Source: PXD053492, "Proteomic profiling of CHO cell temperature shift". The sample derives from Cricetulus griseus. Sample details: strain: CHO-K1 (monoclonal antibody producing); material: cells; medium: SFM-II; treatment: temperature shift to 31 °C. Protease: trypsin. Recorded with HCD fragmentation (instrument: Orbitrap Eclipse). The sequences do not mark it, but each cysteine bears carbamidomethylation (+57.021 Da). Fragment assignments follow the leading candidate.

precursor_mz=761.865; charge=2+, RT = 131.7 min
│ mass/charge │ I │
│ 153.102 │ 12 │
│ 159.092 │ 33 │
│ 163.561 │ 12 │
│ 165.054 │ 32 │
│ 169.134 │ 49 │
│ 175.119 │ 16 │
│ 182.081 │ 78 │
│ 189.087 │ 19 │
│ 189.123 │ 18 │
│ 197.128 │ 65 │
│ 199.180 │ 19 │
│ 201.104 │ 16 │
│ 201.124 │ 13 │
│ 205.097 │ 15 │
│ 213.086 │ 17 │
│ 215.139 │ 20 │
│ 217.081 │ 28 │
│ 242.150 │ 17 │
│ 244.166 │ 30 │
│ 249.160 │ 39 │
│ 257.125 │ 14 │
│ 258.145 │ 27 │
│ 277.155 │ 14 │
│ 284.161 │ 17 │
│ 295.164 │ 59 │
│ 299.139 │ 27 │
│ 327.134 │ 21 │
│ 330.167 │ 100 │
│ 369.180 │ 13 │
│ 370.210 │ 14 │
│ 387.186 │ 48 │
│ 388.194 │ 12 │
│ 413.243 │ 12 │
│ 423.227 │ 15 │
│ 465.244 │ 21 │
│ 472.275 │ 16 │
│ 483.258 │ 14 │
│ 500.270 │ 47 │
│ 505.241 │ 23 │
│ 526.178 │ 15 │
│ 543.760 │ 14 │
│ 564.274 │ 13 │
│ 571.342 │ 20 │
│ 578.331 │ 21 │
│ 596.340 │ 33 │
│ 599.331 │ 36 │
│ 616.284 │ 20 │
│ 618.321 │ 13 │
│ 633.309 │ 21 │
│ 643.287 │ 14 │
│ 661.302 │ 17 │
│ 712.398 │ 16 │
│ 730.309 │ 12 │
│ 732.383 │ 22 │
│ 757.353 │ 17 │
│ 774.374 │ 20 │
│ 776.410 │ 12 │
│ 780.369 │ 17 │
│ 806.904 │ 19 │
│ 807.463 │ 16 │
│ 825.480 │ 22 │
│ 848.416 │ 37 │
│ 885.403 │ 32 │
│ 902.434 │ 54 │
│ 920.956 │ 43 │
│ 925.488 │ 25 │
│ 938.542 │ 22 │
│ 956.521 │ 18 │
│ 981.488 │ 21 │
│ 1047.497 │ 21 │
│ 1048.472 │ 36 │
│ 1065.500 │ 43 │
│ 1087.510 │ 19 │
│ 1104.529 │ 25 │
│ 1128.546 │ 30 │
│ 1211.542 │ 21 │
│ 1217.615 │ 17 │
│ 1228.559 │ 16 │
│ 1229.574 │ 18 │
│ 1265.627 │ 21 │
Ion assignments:
y1	182.08
y2	295.16
b2	205.10
b7	661.30
b8	774.37
b9	902.43
b10	1065.50
b11	1228.56
y2-18	277.16
b7-18	643.29
b8-17	757.35
b9-17	885.40
b10-18	1047.50
b10-17	1048.47
b11-17	1211.54
Proposed peptide: FGIGDGNLQYYLY
Estimated probability: 99%
Mods: none; Calculated monoisotopic mass: 1521.7140 Da; Measured neutral mass: 1521.715 Da; Peptide ends: one end was not made by the enzyme; Order taken from the database: F1-G2, I3-N7